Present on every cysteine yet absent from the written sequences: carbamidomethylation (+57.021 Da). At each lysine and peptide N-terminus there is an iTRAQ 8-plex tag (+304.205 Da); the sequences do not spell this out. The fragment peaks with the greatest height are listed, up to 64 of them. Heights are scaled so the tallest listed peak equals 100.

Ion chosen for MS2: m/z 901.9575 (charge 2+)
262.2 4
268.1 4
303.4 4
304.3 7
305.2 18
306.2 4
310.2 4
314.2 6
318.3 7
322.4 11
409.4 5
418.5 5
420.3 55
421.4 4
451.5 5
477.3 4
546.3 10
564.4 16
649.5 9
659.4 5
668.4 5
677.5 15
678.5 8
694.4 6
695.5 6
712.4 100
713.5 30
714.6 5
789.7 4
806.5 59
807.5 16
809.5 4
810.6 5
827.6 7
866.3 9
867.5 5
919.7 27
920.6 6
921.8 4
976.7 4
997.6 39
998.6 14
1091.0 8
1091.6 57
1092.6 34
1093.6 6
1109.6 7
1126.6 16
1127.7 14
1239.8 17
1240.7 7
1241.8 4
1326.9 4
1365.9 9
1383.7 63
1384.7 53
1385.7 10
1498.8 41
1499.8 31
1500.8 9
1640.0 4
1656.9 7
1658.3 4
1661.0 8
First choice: DGSLEIGDTTTFSR, probability 0.99
Molecular formula: C69[13C]7H123N20[15N]O29
Observed mass: 1801.900 Da
Peak identities:
- 262.2: y2 +SR
- 409.4: y3 +F
- 712.4: y6 +TTT
- 827.6: y7 +D
- 997.6: y9 +IG
- 1126.6: y10 +E
- 1239.8: y11 +L
- 1383.7: y13 +GS
- 420.3: b1 +D
- 477.3: b2 +G
- 564.4: b3 +S
- 677.5: b4 +L
- 806.5: b5 +E
- 919.7: b6 +I
- 976.7: b7 +G
- 1091.6: b8 +D
- 694.4: y6-H2O
- 809.5: y7-H2O
- 1109.6: y10-NH3
- 546.3: b3-H2O
- 659.4: b4-H2O
- 649.5: a4
- 421.4: b1+i
- 678.5: b4+i
- 713.5: y6+i
- 807.5: b5+i
- 920.6: b6+i
- 998.6: y9+i
- 1092.6: b8+i
- 1127.7: y10+i
- 1240.7: y11+i
- 1384.7: y13+i

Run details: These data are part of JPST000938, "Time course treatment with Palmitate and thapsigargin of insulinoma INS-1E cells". organism=Rattus rattus. Conditions of this sample: material: INS-1E insulinoma cells; strain: INS-1E. Digested with trypsin. Fragmentation was carried out by CID, with LTQ Orbitrap Velos as the instrument. Fragments were measured at unit resolution, so match them within 0.5 m/z.